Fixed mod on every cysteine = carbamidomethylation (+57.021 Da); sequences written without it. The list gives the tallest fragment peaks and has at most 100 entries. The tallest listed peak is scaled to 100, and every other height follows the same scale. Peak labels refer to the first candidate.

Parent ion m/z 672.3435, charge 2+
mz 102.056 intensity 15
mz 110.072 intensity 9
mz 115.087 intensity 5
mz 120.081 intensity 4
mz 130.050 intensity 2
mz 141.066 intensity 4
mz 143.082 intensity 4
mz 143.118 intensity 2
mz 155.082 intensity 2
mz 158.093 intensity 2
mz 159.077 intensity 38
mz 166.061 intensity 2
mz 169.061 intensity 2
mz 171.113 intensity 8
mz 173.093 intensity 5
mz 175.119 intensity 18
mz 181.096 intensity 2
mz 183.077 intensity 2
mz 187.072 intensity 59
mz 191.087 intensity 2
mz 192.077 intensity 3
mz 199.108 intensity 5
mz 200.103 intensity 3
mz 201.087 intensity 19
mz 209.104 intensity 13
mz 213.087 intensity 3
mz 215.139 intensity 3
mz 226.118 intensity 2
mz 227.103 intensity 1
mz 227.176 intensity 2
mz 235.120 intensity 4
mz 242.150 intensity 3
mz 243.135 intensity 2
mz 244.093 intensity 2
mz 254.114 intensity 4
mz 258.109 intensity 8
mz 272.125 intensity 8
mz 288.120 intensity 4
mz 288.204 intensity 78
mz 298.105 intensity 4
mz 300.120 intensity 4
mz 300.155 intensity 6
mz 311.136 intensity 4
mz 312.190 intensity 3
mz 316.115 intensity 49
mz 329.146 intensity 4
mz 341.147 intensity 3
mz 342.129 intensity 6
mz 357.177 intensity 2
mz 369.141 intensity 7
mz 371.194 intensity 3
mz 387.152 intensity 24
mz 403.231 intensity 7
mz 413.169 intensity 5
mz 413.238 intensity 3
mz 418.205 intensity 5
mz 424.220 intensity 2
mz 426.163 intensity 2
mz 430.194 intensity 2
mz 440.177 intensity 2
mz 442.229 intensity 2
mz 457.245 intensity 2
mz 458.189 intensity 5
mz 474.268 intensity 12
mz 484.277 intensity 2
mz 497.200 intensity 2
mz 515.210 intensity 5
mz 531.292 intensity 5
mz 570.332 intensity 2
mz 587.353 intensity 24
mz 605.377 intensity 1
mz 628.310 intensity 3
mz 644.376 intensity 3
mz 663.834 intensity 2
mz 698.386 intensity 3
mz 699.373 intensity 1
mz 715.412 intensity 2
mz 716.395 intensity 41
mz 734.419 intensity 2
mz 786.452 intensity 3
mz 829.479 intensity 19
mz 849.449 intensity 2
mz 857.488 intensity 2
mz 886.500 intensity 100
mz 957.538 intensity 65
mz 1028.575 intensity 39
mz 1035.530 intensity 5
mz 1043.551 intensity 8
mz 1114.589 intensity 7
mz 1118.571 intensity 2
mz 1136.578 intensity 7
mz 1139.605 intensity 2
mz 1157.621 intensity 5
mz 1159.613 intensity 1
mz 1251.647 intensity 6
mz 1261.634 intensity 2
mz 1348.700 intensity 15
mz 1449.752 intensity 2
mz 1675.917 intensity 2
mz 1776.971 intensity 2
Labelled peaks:
y1	175.12
y2	288.20
y3	403.23
y4	474.27
y5	587.35
y6	716.40
y7	829.48
y8	886.50
y9	957.54
y10	1028.58
y11	1157.62
b2	187.07
b3	316.12
b4	387.15
b5	458.19
b6	515.21
y1-NH3	158.09
y4-NH3	457.25
y6-H2O	698.39
y6-NH3	699.37
y11-H2O	1139.61
b2-H2O	169.06
b3-H2O	298.11
b4-H2O	369.14
b5-H2O	440.18
b6-H2O	497.20
a2	159.08
a3	288.12
a5	430.19
precursor-NH3^2	663.83
internal AA-CO	115.09
internal AA	143.08
internal GL-CO	143.12
internal GL	171.11
internal AE-CO	173.09
internal AE-H2O	183.08
internal AAG	200.10
internal AE	201.09
internal LE-CO	215.14
internal AGL	242.15
internal LE	243.14
internal AEA-H2O	254.11
internal AEA	272.13
internal GLE	300.16
internal EAAG	329.15
internal AGLE	371.19
internal GLEI	413.24
E immonium	102.06
First choice: DAEAAGLEIADLR
Est. probability: 99%
Modifications: none
Chemical formula: C56H94N16O22
Calculated mass: 1342.6729 Da
Explained intensity: 79%
Measured neutral mass: 1342.672 Da
Order not fixed by the main ion series: D1-A2

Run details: Sample source (organism): Streptomyces rimosus subsp. rimosus. Conditions of this sample: material: cells. The digest was prepared with trypsin. Analysis was carried out on Q Exactive HF. Fragment peaks have been charge-reduced to 1+ wherever their charge could be determined.